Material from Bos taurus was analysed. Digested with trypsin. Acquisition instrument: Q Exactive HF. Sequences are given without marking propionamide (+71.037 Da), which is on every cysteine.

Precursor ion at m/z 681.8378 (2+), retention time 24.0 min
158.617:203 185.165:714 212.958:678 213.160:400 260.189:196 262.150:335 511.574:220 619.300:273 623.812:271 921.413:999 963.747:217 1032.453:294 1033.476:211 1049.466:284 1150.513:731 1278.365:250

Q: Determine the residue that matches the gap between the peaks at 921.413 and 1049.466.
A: The gap equals 128.053 and corresponds to glutamine (Q), which has a residue mass of 128.059.

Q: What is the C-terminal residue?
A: The residue is arginine (R).

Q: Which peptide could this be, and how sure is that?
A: VLTQCQEEVSR [secure]

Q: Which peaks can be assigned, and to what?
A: 185.17 = a2 | 213.16 = b2 | 262.15 = y2 | 619.30 = y5 | 921.41 = y7 | 1049.47 = y8 | 1150.51 = y9

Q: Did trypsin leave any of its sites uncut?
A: No.